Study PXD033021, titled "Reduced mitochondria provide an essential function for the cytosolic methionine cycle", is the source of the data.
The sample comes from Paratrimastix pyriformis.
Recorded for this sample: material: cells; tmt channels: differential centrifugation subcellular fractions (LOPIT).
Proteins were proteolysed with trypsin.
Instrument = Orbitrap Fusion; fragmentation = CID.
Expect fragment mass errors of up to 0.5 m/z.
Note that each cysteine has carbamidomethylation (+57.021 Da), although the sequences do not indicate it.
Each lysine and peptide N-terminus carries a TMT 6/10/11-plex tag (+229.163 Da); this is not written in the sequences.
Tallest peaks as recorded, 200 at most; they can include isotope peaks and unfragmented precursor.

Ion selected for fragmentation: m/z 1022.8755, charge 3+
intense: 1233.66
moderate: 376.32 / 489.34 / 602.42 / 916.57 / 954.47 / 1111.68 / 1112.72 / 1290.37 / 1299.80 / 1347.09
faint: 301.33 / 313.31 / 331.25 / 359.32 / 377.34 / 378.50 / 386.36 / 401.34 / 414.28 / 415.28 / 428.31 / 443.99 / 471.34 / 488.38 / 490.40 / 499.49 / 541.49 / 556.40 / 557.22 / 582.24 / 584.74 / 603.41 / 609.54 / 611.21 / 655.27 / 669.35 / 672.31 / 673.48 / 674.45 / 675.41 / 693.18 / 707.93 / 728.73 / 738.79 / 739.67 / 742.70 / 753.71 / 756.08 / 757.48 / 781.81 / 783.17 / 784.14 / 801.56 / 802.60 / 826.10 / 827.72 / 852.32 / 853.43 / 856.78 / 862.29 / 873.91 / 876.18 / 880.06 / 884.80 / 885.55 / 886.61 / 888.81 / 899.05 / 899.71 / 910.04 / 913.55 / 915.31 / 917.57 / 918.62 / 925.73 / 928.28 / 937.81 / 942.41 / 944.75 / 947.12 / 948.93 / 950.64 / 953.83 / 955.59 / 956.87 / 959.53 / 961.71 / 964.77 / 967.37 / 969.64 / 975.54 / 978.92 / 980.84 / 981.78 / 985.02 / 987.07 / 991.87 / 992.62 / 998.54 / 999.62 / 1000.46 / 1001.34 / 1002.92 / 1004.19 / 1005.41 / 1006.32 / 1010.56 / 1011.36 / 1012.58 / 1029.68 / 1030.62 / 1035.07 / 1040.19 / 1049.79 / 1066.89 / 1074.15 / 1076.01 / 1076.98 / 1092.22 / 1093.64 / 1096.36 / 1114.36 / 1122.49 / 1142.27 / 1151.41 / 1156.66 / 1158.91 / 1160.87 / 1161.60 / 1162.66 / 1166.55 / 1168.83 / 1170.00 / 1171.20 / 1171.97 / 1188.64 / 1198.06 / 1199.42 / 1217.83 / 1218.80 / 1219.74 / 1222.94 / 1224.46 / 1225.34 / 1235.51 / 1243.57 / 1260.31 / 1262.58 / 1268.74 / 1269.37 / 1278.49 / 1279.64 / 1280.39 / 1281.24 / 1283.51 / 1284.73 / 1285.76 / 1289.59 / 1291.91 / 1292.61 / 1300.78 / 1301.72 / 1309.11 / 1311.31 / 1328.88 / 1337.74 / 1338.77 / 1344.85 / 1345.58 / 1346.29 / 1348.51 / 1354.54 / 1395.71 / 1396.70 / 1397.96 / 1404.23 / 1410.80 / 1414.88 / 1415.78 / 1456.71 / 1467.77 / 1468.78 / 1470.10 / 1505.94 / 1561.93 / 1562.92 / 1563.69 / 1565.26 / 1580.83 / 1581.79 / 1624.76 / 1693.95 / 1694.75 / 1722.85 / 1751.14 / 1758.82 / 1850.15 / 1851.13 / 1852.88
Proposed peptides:
#1 ALPASSEIIGMDFCQGMLDQAIIK, 0.99
Chemical formula: C129[13C]8H226N30[15N]2O40S3
Mass error: +1.3 ppm
Intensity explained: 43%
Backbone bonds with an ion: 17 of 23
Protein match: 2-methoxy-6-polyprenyl-1,4-benzoquinol methylase, mitochondrial (PAPYR_10010, A0ABQ8U9K7)
Location: 136-159
Taxon: Paratrimastix pyriformis
Neutral mass: 3065.605 Da
Order not shown by the fragments: A1-L2, P3-E7, C14-Q15
Labelled peaks: 376.32 y1; 489.34 y2; 602.42 y3; 673.48 y4; 801.56 y5; 916.57 y6; 1029.68 y7; 1217.83 y9; 1505.94 y11; 978.92 y15 2+; 414.28 b2; 885.55 b7; 998.54 b8; 1111.68 b9; 1168.83 b10; 1299.80 b11; 1414.88 b12; 707.93 b12 2+; 1561.93 b13; 953.83 b16 2+; 1076.01 b18 2+; 1289.59 b22 2+; 1346.29 b23 2+; 377.34 y1 isotope; 415.28 b2 isotope; 490.40 y2 isotope; 603.41 y3 isotope; 674.45 y4 isotope; 802.60 y5 isotope; 886.61 b7 isotope; 917.57 y6 isotope; 999.62 b8 isotope; 1030.62 y7 isotope; 1112.72 b9 isotope; 1170.00 b10 isotope; 1218.80 y9 isotope; 1300.78 b11 isotope; 1415.78 b12 isotope